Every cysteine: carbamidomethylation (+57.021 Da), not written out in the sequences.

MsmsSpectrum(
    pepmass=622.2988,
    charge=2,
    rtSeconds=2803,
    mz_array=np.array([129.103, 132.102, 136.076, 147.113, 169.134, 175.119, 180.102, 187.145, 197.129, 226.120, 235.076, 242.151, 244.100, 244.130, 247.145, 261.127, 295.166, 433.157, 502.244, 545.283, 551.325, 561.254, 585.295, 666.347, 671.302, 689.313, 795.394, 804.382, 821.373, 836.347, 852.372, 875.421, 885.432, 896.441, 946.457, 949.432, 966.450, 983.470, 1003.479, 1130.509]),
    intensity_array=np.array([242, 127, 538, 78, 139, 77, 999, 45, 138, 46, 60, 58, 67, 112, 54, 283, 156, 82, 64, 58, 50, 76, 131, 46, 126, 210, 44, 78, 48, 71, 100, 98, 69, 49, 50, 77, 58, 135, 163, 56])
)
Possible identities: {"IM[+15.9949]STEDKQYL": "high, 99%"}
Modifications: oxidation on M2
Calculated monoisotopic mass: 1242.5802 Da
Precursor mass error: +2.3 ppm
Matched intensity: 38%
Backbone bonds with an ion: 9 of 9
Neutral mass: 1242.583 Da
Termini: one end was not made by the enzyme
Order not shown by the fragments: none
Ion assignments: imm. Y (136.076); b2 (261.127); y2 (295.166); b2-CH4SO (197.129); y8 (983.470); y1 (132.102); internal STED (433.157); b8 (949.432); b8-CH4SO (885.432); y8-NH3 (966.450); y9 (1130.509); y4 (551.325); y7 (896.441); b7 (821.373); y5 (666.347); y6 (795.394)

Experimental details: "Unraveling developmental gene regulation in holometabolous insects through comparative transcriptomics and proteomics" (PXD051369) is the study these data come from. The sample derives from Bombyx mori. The protease used was trypsin. How were the spectra acquired? On Orbitrap Exploris 480, using HCD.